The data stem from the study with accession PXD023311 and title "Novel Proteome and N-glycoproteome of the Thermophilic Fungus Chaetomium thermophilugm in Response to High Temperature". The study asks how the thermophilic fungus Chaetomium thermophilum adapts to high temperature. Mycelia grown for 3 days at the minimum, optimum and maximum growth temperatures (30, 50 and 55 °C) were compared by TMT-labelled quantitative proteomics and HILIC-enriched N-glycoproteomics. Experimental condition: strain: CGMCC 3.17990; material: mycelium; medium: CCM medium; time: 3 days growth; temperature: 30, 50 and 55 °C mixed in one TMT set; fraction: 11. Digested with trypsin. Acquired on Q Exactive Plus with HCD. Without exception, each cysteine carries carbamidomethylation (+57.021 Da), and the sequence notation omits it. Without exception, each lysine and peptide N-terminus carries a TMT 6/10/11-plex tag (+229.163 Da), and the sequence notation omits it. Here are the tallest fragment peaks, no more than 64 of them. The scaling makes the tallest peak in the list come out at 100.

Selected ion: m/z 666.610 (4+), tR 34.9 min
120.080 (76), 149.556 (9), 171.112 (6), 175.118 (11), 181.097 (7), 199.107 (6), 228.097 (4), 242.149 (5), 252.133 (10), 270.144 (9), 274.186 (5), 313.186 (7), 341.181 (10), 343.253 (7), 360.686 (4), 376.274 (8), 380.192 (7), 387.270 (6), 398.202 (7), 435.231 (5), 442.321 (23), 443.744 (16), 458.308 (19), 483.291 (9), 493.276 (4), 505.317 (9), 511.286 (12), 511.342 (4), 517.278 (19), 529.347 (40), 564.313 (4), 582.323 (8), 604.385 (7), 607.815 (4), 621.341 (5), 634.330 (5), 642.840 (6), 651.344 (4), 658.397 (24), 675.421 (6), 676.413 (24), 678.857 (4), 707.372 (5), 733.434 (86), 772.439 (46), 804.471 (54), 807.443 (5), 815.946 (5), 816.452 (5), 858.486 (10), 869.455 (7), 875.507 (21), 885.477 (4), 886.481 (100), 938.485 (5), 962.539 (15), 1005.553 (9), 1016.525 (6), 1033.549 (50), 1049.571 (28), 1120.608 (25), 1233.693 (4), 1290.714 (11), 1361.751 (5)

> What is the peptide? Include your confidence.
IVSENNFPTAAGLASSAAGFAALVR
Conf.: 0.99

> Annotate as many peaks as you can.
{"886.481": "b6", "733.434": "y7", "120.080": "immonium F", "804.471": "y8", "1033.549": "b7", "772.439": "b5", "1049.571": "y11", "1120.608": "y12", "676.413": "y6", "658.397": "b4", "442.321": "b2", "875.507": "y9", "458.308": "y4", "962.539": "y10", "511.286": "PTAAGL internal", "175.118": "y1", "1290.714": "y14", "858.486": "y9-NH3", "252.133": "PTA-H2O internal", "341.181": "PTAA internal", "270.144": "PTA internal", "1005.553": "a7", "398.202": "PTAAG internal", "313.186": "AAGL internal", "343.253": "b1", "869.455": "b6-NH3", "181.097": "PT-H2O internal", "171.112": "GL internal", "387.270": "y3", "1016.525": "b7-NH3", "199.107": "PT internal", "816.452": "y18^2 isotope", "242.149": "AGL internal", "815.946": "y18^2", "274.186": "y2", "1361.751": "y15", "511.342": "b3-H2O", "1233.693": "y13"}